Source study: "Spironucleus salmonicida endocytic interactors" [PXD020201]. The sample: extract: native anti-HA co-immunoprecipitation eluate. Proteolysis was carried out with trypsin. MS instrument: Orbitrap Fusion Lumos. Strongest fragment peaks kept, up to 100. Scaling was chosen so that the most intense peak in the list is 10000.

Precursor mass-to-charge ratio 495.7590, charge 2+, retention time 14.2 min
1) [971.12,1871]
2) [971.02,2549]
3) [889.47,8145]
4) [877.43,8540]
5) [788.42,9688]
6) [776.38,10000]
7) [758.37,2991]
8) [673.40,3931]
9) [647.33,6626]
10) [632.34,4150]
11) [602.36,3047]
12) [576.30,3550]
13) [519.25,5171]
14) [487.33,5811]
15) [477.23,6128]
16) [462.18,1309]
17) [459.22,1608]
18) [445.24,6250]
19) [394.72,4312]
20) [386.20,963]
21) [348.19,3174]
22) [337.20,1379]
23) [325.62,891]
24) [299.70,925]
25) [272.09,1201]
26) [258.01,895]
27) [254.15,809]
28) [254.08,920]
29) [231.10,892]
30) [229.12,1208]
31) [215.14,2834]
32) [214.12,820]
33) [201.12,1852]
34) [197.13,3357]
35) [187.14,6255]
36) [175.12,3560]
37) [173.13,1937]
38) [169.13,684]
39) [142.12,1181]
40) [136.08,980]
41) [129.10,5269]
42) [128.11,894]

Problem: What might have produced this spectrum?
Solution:
1. ITEAVENSK (0.99)

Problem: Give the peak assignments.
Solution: 776.38 (y7), 877.43 (y8), 647.33 (y6), 187.14 (a2), 477.23 (y4), 129.10 (y1-H2O), 576.30 (y5), 197.13 (b2-H2O), 348.19 (y3), 758.37 (y7-H2O), 215.14 (b2), 459.22 (y4-H2O)
Apparently also in the isolation window: VTDADAKLR, 2+, precursor 494.77. Ions: 175.12 (y1), 201.12 (b2), 487.33 (y4), 602.36 (y5), 673.40 (y6), 788.42 (y7), 889.47 (y8)